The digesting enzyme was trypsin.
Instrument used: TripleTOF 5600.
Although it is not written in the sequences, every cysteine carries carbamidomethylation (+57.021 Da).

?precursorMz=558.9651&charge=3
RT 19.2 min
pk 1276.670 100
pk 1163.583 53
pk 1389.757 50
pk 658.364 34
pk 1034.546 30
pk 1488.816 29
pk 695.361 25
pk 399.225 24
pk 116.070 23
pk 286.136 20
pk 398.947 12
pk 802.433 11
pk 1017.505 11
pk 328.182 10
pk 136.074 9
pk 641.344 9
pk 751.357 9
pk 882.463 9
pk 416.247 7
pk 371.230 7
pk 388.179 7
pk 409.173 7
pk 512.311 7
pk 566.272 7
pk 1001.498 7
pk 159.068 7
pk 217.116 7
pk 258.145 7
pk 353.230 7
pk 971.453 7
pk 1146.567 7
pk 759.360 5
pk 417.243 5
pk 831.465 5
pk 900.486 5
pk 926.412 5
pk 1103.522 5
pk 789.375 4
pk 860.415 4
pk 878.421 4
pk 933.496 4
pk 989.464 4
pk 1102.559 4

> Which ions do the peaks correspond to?
136.074 → Y immonium
258.145 → a3
286.136 → b3
371.230 → a4
388.179 → y3-NH3
399.225 → b4
512.311 → b5
641.344 → b6
658.364 → y6
802.433 → y14++
1017.505 → y9-NH3
1034.546 → y9
1146.567 → y10-NH3
1163.583 → y10
1276.670 → y11
1389.757 → y12
1488.816 → y13

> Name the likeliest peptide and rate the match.
ADVLIEGYRPGVTER (0.99)